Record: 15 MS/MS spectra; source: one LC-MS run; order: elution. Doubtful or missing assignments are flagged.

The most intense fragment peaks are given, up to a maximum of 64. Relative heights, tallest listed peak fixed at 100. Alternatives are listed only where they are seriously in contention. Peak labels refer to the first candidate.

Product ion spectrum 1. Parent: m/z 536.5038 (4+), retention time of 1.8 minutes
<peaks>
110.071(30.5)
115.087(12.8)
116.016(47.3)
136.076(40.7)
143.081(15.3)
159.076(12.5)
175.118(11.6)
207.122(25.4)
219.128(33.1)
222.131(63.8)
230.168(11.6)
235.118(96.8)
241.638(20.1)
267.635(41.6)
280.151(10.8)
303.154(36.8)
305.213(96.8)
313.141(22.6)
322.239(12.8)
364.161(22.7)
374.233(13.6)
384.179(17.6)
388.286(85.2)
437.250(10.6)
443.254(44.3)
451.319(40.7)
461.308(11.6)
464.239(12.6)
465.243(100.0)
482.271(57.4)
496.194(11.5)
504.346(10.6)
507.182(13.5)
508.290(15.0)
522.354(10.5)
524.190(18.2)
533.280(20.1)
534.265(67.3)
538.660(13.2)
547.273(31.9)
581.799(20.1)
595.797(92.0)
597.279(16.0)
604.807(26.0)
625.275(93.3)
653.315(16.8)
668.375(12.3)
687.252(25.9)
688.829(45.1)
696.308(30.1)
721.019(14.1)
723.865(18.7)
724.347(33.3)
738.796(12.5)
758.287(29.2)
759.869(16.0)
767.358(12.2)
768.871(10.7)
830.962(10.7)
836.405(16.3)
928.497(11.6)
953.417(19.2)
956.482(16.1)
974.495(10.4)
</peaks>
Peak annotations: y1 451.319, y2 522.354, y5 956.482, y6++ 547.273, y7++ 595.797, y8++ 653.315, y9++ 688.829, y10++ 724.347, y11++ 759.869, b1 465.243, b2 625.275, b3 696.308, b4 767.358, b6 953.417, y2-H2O 504.346, a1 437.250, a2 597.279, Imm-H 110.071, Imm-Y 136.076, tag ion 305.213
Candidates: {"(+304.21)-C(+57.02)C(+57.02)AAADPHE(-18.01)C(+57.02)YAK(+304.21)": "80%", "another sequence or form": "20%"}

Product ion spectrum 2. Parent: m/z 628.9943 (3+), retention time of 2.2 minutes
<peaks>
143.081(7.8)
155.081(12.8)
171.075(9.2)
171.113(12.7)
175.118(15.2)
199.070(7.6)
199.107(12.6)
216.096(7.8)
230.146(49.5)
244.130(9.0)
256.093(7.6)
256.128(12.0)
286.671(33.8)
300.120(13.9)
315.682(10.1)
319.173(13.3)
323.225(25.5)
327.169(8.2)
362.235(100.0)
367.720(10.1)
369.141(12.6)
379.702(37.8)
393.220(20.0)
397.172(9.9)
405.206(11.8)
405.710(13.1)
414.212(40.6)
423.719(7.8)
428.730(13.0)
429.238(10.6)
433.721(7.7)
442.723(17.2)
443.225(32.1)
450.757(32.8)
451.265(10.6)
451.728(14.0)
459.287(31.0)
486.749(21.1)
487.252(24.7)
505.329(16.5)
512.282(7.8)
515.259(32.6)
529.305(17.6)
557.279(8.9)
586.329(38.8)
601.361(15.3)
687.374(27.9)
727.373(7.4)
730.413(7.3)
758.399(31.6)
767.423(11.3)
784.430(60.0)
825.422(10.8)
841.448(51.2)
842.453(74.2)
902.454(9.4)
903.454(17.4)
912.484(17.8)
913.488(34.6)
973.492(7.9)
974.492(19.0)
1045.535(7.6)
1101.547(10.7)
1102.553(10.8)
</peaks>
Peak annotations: y1 175.118, y3 319.173, y5 529.305, y6 586.329, y7 687.374, y8 784.430, y9 841.448, y10 912.484, b1 362.235, b2 459.287, b5 758.399, b7 902.454, b8 973.492, b10 1101.547, y5-NH3 512.282, int(SGA) 216.096, int(GPT) 256.128, int(P(+15.99)GE) 300.120, int(PP(+15.99)GE) 397.172, b10 M+1 1102.553
Candidates: {"(+304.21)-GPP(+15.99)GESGAAGPTGPIGSR": "75%", "another sequence or form": "25%"}

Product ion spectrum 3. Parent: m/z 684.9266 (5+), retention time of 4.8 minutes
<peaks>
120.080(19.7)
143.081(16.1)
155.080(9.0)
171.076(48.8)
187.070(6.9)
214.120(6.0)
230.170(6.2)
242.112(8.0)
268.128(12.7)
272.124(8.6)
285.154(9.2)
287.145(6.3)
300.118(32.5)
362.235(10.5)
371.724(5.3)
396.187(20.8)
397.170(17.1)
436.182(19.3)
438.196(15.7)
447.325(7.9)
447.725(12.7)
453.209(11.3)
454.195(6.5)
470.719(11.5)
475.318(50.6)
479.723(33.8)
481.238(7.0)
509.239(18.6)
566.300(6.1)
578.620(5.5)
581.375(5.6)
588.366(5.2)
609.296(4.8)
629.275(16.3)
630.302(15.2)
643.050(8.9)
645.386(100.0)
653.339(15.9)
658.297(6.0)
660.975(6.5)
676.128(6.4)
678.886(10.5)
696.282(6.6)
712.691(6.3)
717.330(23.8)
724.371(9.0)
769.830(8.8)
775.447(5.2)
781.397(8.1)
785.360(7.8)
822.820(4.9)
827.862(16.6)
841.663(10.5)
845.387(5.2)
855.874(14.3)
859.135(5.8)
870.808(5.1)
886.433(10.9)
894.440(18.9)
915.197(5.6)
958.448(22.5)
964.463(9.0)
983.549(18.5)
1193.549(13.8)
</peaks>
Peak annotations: y5++ 287.145, y6 630.302, y7 717.330, y9 845.387, y10 958.448, y10++ 479.723, y13++ 629.275, y18++ 855.874, b1 362.235, b2 475.318, b3 588.366, b4 645.386, b8 983.549, y6-CH4SO 566.300, y7-CH4SO 653.339, y8-CH4SO 724.371, y9-CH4SO 781.397, y10-CH4SO 894.440, y10-CH4SO++ 447.725, y10-H2O++ 470.719, y13-CH4SO 1193.549, y16-H2O++ 769.830, a2 447.325, int(P(+15.99)G-CO) 143.081, int(GP) 155.080, int(P(+15.99)G) 171.076, int(GE) 187.070, int(P(+15.99)GA) 242.112, int(P(+15.99)GP) 268.128, int(P(+15.99)GE) 300.118, int(P(+15.99)GPQ) 396.187, int(PP(+15.99)GE) 397.170, int(P(+15.99)GPP(+15.99)G) 438.196, int(P(+15.99)GPQG) 453.209, Imm-F 120.080
Candidates: {"(+304.21)-GLP(+15.99)GPP(+15.99)GAP(+15.99)GPQGFQGPP(+15.99)GEP(+15.99)GEP(+15.99)GASGPM(+15.99)GPR": "35%", "another sequence or form": "65%"}

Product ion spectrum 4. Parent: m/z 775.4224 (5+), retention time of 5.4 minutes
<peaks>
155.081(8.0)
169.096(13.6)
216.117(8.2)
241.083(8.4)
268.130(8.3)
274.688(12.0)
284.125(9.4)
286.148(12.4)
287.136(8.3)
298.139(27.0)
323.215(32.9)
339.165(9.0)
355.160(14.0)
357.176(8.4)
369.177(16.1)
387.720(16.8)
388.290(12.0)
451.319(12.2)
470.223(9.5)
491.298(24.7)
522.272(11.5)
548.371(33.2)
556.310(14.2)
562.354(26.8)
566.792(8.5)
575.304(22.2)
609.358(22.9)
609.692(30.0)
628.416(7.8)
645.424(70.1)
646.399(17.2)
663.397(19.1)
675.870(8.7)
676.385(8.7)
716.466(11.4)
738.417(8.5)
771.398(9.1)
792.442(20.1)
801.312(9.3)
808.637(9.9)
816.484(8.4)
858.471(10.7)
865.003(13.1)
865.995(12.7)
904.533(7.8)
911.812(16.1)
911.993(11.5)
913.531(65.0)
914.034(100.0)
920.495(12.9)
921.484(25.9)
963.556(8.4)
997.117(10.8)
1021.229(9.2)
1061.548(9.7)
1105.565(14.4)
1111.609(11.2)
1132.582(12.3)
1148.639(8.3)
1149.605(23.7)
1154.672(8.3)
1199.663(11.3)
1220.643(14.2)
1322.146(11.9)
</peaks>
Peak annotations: y1 451.319, y2 548.371, y2++ 274.688, y3 645.424, y3++ 323.215, y4 716.466, y9 1199.663, y10++ 816.484, y11++ 865.003, y12++ 913.531, y12+++ 609.358, b3 562.354, b4 663.397, b5 792.442, b6 921.484, b8 1148.639, y12-H2O++ 904.533, int(PGE) 284.125, int(PAE) 298.139, int(PGEA) 355.160, int(APST) 357.176, int(APAE) 369.177, int(PAEAT) 470.223, y12+++ M+1 609.692, y12++ M+1 914.034
Candidates: {"(+304.21)-SVATEERAAPSTAPAEATPPK(+304.21)PGEAEAPPK(+304.21) picked at isotope +3": "90%"}
Modifications: a TMTpro tag on the N-terminus, a TMTpro tag on K21 and a TMTpro tag on K30
Order not fixed by the main ion series: S1-A3, R7-A8, A9-T18, P22-E26

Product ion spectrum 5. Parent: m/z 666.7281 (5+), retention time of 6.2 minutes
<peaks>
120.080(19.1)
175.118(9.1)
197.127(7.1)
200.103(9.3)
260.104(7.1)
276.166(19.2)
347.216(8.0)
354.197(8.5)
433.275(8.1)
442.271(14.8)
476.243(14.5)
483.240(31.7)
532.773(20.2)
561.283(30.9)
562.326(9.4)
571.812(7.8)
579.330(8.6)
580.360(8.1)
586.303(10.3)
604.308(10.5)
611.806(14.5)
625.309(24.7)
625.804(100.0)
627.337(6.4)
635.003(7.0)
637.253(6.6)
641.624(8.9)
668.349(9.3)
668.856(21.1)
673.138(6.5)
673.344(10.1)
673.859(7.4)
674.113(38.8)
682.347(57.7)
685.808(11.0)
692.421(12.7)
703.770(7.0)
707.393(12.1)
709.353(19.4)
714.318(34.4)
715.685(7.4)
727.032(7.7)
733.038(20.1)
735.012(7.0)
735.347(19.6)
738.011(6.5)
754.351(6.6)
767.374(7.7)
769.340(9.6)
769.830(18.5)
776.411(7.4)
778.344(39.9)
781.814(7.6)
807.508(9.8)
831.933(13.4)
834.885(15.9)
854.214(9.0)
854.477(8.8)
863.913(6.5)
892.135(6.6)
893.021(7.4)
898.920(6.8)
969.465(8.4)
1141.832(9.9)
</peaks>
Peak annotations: -
Candidates: no reliable match

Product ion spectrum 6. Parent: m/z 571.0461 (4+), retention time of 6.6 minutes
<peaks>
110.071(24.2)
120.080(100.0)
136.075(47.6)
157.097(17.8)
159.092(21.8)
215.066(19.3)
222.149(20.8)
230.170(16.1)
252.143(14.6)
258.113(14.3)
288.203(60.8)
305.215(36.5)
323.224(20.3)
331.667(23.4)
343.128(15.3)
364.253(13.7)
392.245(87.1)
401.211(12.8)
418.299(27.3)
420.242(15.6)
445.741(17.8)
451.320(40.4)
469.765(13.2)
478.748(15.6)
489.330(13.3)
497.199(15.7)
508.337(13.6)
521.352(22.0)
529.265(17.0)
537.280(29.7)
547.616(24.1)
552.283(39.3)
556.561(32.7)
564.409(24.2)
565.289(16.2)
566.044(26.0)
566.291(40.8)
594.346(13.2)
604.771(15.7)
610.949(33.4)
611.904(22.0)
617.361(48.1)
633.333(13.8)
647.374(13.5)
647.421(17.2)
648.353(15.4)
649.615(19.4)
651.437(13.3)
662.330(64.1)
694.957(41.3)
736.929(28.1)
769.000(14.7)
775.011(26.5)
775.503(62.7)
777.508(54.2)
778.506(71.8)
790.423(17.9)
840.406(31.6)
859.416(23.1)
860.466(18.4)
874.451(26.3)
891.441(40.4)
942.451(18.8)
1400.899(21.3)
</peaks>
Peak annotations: y2 288.203, y5 662.330, y5++ 331.667, y9++ 566.291, b1 392.245, b3 617.361, a1 364.253, precursor-H2O++++ 566.044, tag ion 305.215
Candidates: {"(+304.21)-SPQTNGTTGVEQIC(+57.02)VDIR picked at isotope +2": "50%", "another sequence or form": "50%"}

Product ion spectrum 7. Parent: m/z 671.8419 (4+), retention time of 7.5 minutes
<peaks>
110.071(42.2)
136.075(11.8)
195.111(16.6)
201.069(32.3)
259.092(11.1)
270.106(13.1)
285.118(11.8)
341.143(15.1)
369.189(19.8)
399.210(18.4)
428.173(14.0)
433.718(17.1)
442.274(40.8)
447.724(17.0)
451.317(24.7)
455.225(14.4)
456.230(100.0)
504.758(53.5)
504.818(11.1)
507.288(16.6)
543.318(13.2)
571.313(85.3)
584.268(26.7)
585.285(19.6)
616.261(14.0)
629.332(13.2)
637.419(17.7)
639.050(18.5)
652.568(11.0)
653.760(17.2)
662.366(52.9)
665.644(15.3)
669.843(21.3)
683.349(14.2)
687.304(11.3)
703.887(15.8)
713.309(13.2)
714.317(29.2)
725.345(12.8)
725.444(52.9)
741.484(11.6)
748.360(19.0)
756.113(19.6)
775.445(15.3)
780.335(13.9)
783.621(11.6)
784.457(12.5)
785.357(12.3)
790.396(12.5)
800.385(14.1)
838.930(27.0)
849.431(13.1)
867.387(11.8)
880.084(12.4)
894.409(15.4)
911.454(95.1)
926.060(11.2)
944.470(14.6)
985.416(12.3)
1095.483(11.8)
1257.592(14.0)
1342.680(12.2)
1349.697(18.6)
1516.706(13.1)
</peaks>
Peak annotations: y1 451.317, y11++ 790.396, y12++ 838.930, y14++ 944.470, b1 442.274, b2 571.313, b4++ 399.210, b5 911.454, b5++ 456.230, b6++ 504.758, b9++ 683.349, b10 1516.706, b5-NH3++ 447.724, a2 543.318, precursor++ 1342.680, int(PP) 195.111, int(PEN) 341.143, int(PPPY) 455.225, Imm-H 110.071, Imm-Y 136.075
Candidates: {"(+304.21)-HEPENPPPYEEAMSVSLK(+304.21) + a sodium ion in place of a proton (+21.982 Da) (site open)": "90%"}

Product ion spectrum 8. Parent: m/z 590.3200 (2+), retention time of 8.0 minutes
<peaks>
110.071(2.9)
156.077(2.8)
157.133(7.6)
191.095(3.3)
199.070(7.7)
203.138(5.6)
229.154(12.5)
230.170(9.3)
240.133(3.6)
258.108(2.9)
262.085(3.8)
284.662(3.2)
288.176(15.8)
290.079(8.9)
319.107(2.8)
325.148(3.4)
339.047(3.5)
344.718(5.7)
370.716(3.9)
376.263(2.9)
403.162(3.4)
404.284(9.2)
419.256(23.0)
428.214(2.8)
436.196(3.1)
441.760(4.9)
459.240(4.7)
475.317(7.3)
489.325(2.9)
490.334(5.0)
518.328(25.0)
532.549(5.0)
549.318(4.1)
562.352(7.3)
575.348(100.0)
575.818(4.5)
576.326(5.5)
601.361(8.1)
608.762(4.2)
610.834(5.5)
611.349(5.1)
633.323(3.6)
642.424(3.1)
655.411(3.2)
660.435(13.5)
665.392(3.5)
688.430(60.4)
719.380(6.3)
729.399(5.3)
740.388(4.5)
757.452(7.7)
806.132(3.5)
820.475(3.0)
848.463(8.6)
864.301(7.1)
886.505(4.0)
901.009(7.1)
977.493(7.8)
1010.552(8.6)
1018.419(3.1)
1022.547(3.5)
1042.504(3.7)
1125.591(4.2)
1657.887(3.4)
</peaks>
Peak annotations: y2 203.138, b1 419.256, b2 518.328, b3 575.348, b4 688.430, b5 848.463, b6 977.493, a2 490.334, a4 660.435, int(C(+57.02)E-CO) 262.085, int(C(+57.02)E) 290.079, int(LC(+57.02)E) 403.162
Candidates: {"(+304.21)-NVGLC(+57.02)EAI": "98%"}
Modifications: a TMTpro tag on the N-terminus and carbamidomethylation on C5
Precursor mass error: -3.0 ppm
Order not fixed by the main ion series: A7-I8

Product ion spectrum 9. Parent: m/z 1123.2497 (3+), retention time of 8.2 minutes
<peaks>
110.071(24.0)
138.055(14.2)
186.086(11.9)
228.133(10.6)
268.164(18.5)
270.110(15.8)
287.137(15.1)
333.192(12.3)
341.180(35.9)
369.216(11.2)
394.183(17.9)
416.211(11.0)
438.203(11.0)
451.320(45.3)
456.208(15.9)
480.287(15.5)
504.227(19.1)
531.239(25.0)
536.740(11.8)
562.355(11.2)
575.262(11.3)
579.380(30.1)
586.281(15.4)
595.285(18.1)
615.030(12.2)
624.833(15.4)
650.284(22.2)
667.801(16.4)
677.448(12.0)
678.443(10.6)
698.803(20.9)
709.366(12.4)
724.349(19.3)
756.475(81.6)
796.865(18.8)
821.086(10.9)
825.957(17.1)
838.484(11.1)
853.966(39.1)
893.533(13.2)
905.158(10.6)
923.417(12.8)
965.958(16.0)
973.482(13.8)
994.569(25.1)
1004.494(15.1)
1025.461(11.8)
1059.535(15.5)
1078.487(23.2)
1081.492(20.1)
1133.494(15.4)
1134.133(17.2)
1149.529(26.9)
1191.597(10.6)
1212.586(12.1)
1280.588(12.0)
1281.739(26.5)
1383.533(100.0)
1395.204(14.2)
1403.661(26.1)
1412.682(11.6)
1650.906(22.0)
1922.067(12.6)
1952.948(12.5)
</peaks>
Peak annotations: y1 451.320, y2 579.380, y3 678.443, y5 893.533, y6 994.569, y9 1281.739, y14++ 853.966, b3 394.183, b8++ 504.227, b9 1078.487, b10 1149.529, b10++ 575.262, b12++ 667.801, b13++ 724.349, b27++ 1395.204, y2-NH3 562.355, b9-NH3++ 531.239, int(PGD) 270.110, int(LTGP) 369.216, int(TSQV) 416.211, int(PGDVS) 456.208, Imm-H 110.071
Candidates: {"QQHEQLNEAAQGILTGPGDVSLSTSQVQK(+304.21)": "90%"}
Modifications: a TMTpro tag on K29
Precursor mass error: -2.0 ppm
Order not fixed by the main ion series: Q1-H3, E4-E8, Q11-G12, L14-T15, G16-V20, S21-S23, S25-Q26

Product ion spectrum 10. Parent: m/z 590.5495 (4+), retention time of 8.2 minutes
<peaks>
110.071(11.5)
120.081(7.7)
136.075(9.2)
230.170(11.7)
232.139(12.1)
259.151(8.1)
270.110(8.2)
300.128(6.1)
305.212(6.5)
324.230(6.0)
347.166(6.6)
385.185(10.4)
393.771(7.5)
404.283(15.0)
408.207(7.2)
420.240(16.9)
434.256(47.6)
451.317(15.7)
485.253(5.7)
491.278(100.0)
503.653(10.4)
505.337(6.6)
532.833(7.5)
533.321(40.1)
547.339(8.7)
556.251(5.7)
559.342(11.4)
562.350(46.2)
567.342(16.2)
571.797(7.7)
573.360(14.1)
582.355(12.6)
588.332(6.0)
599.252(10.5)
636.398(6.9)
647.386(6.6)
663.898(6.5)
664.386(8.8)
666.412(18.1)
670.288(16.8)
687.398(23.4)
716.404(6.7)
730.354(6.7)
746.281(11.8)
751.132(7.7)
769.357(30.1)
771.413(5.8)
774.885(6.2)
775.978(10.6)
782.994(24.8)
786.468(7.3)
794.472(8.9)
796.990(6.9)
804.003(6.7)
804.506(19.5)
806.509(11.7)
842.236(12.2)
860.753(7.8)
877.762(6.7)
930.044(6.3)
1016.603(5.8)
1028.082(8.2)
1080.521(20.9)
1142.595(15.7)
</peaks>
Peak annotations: y2 232.139, y3 347.166, y5 599.252, y5++ 300.128, y6 670.288, y7 769.357, y7++ 385.185, y10 1142.595, y10++ 571.797, b1 434.256, b2 533.321, b4 687.398, a2 505.337, int(GPD) 270.110, Imm-H 110.071, Imm-F 120.081, tag ion 305.212
Candidates: {"(+304.21)-EVPGPDC(+57.02)RFLIVAHDDGR picked at isotope +2": "90%"}
Modifications: a TMTpro tag on the N-terminus and carbamidomethylation on C7
Order not fixed by the main ion series: P3-G4, P5-R8, F9-I11, H14-D15, G17-R18

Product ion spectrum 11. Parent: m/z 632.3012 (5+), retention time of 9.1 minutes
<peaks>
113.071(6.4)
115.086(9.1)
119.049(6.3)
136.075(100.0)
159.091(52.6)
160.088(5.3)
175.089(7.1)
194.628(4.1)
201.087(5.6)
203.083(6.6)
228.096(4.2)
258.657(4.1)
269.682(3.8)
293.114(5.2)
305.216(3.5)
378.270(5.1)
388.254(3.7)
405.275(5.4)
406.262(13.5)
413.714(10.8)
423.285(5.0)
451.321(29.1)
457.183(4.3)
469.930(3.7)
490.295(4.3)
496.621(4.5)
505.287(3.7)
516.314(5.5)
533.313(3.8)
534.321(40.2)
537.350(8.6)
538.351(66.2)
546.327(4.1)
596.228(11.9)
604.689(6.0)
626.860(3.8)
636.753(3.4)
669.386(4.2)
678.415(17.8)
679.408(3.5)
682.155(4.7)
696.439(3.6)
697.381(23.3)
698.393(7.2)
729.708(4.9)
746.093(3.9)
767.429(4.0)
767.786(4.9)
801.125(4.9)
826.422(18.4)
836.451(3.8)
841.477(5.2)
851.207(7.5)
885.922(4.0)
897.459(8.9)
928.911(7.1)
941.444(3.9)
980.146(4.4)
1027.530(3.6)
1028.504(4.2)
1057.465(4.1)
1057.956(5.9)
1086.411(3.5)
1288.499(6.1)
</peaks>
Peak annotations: y1 451.321, y2 538.351, y2++ 269.682, y11++ 885.922, b1 406.262, b2 534.321, b3 697.381, b4 826.422, b5 897.459, b6 1028.504, b16++ 1057.465, y3-NH3 678.415, y4-NH3 841.477, b2-H2O 516.314, a1 378.270, a3 669.386, int(AM-CO) 175.089, int(EA) 201.087, int(AM) 203.083, int(YE) 293.114, Imm-Y 136.075, Imm-W 159.091, tag ion 305.216
Candidates: {"(+304.21)-TQYEAMASSNMHEAEEWYR(+0.98)SK(+304.21)": "95%"}
Modifications: a TMTpro tag on the N-terminus, citrullination on R19 and a TMTpro tag on K21
Precursor mass error: -2.6 ppm
Order not fixed by the main ion series: A7-N10, M11-E16, W17-R19

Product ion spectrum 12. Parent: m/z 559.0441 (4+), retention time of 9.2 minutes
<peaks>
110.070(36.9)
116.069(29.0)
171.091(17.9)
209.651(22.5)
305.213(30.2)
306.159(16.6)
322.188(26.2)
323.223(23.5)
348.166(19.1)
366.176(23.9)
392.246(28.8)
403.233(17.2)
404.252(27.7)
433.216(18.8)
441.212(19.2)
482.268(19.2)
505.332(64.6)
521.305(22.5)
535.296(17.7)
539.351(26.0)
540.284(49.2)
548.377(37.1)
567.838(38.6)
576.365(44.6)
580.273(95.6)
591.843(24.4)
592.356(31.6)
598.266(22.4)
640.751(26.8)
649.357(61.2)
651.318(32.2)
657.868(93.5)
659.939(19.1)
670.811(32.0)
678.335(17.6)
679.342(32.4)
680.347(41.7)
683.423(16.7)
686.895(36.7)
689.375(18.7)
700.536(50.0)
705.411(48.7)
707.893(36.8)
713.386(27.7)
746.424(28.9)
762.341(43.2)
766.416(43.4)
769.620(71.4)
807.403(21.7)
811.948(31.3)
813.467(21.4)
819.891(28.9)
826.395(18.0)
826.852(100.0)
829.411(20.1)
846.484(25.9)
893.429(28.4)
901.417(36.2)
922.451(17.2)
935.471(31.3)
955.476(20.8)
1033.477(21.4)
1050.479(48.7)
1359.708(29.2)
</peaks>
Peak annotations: y2 322.188, y4 580.273, y5 679.342, y6 807.403, y8 1050.479, b1 392.246, b2 505.332, b3 576.365, b4 705.411, b8++ 535.296, b9++ 591.843, b10++ 649.357, b11++ 713.386, y3-H2O 433.216, y11-NH3++ 670.811, y14-H2O++ 819.891, a3 548.377, int(HLD) 366.176, Imm-H 110.070, tag ion 305.213, y5 M+1 680.347
Candidates: {"(+304.21)-SLAELGGHLDQQVEEFR picked at isotope +1": "99%"}
Modifications: a TMTpro tag on the N-terminus
Order not fixed by the main ion series: L5-H8, F16-R17

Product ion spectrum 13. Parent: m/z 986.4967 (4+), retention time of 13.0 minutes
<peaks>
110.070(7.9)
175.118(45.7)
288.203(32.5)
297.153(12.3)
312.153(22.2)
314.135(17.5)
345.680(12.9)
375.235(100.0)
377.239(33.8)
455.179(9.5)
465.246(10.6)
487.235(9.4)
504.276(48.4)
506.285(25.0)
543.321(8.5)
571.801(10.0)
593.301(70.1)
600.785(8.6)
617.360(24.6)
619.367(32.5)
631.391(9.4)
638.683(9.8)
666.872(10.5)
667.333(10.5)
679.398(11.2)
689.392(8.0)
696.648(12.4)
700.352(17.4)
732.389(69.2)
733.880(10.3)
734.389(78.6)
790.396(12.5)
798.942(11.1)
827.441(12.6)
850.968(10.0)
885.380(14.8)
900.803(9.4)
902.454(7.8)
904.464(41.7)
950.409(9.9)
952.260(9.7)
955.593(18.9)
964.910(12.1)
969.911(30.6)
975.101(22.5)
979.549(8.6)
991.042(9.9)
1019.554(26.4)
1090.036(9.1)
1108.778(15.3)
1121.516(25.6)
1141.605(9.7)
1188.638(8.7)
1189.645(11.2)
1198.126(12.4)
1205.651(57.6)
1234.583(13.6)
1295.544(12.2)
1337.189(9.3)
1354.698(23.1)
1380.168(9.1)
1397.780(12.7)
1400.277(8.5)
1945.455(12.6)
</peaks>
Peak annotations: y1 175.118, y2 288.203, y9 979.549, y11 1205.651, y15++ 991.042, y16++ 1019.554, y18++ 1141.605, y19++ 1198.126, y22++ 1354.698, b1 465.246, b2 593.301, b5 904.464, b7 1121.516, b8 1234.583, y11-NH3 1188.638, y19-NH3++ 1189.645, int(PVD) 312.153, int(PES) 314.135
Candidates: {"(+304.21)-C(+57.02)QPVDC(+57.02)GIPESIEN(+0.98)GK(+304.21)VEDPESTLFGSVIR picked at isotope +1": "90%"}
Modifications: a TMTpro tag on the N-terminus, carbamidomethylation on C1, carbamidomethylation on C6, deamidation on N14 and a TMTpro tag on K16
Order not fixed by the main ion series: P3-D5, C6-G7, P9-S11, E13-N14, K16-D19, P20-E21, S22-V28

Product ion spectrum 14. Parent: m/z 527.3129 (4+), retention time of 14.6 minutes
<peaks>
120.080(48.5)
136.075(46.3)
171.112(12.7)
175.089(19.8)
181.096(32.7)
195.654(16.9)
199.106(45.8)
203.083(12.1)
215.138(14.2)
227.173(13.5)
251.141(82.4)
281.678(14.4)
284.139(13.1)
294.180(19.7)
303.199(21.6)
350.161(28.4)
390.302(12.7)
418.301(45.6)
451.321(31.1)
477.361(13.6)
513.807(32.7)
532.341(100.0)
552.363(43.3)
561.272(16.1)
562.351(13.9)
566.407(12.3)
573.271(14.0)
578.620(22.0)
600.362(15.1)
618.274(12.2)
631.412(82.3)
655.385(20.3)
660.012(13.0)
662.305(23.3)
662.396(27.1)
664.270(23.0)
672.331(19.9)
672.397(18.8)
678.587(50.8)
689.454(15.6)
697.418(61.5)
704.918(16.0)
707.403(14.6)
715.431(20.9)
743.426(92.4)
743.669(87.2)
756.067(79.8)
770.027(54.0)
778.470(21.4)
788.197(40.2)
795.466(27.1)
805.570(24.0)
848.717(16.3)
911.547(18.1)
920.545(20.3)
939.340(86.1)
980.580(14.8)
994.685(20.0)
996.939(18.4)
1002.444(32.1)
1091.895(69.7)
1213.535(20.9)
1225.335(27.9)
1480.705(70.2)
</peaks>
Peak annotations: y1 451.321, y2 552.363, y3 715.431, y6++ 513.807, b1 418.301, b2 532.341, b3 631.412, b4 778.470, y3-H2O 697.418, y5-H2O 911.547, y9-H2O++ 655.385, a1 390.302, Imm-F 120.080, Imm-Y 136.075
Candidates: {"(+304.21)-INVFMAVPTIYTK(+304.21) picked at isotope +1": "99%"}
Modifications: a TMTpro tag on the N-terminus and a TMTpro tag on K13
Order not fixed by the main ion series: M5-V7, P8-I10

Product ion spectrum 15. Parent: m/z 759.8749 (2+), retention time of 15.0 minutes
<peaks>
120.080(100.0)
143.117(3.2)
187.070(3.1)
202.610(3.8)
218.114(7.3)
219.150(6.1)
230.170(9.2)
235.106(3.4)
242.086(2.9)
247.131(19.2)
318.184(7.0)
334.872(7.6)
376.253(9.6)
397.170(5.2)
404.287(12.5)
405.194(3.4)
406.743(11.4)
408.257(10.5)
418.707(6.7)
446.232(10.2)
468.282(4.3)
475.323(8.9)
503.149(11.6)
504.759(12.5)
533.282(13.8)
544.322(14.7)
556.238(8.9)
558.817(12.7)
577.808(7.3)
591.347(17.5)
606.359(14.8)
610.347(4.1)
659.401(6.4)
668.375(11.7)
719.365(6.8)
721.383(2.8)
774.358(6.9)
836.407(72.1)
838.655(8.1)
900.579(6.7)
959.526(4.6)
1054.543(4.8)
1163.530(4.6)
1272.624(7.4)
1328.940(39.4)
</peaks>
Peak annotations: y2 247.131, b1 376.253, b2 475.323, b3 606.359, b4 721.383, b5 836.407, b9 1272.624, Imm-F 120.080
Candidates: {"(+304.21)-AVMDDFAAFVE": "99%"}
Modifications: a TMTpro tag on the N-terminus
Precursor mass error: -2.9 ppm
Order not fixed by the main ion series: F6-F9, V10-E11

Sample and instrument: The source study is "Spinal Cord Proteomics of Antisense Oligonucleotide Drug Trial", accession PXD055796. The sample material stems from Homo sapiens. Recorded for this sample: run type: fraction series; material: spinal cord tissue; extract: high-pH reversed-phase peptide fraction; fraction: 60. The proteins were cleaved with trypsin. Data were collected with HCD fragmentation on Orbitrap Astral.